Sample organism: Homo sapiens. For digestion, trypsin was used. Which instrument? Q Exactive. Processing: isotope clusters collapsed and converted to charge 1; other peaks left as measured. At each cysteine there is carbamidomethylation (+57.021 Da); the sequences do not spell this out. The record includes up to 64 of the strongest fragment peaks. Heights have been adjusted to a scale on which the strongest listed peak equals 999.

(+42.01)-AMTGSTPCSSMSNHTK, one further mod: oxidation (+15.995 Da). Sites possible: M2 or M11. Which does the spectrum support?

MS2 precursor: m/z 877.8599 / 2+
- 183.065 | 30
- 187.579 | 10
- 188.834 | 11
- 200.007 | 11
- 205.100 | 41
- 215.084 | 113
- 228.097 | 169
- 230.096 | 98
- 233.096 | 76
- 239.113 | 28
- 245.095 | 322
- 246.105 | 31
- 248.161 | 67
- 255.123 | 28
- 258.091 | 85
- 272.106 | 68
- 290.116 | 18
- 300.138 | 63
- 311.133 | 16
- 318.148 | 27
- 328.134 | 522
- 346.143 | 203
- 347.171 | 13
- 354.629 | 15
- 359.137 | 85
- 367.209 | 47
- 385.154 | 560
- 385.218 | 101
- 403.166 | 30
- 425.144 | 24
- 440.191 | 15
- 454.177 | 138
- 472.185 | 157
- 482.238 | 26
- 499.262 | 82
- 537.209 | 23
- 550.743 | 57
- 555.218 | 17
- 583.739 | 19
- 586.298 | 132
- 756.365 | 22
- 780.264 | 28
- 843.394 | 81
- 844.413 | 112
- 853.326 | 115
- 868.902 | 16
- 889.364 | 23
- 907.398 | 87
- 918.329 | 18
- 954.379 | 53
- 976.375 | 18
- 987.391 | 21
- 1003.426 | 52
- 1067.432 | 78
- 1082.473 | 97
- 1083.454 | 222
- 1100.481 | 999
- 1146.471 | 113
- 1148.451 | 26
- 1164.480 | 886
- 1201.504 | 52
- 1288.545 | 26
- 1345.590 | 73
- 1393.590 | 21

Looking at b2 at 245.095, b3 at 346.143 and y10 at 1164.480, the match is with M11, not with M2. The modification sits at M11, so the peptide is (+42.01)-AMTGSTPCSSM(+15.99)SNHTK.

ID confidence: 0.99
Peak assignments: 205.100 [internal-MT-28] | 215.084 [internal-MT-18] | 230.096 [internal-PC-28] | 233.096 [internal-MT] | 239.113 [internal-HT] | 245.095 [b2] | 248.161 [y2] | 258.091 [internal-PC] | 272.106 [internal-MTG-18] | 290.116 [internal-MTG] | 318.148 [a3] | 328.134 [b3-18] | 346.143 [b3] | 359.137 [internal-TPC] | 367.209 [y3-18] | 385.154 [b4-18] | 385.218 [y3] | 403.166 [b4] | 440.191 [internal-SNHT] | 472.185 [b5-18] | 482.238 [y4-17] | 499.262 [y4] | 586.298 [y5] | 756.365 [y7-64] | 843.394 [y8-64] | 907.398 [y8] | 1003.426 [y9-64] | 1067.432 [y9] | 1100.481 [y10-64] | 1146.471 [y10-18] | 1164.480 [y10] | 1345.590 [y13-64]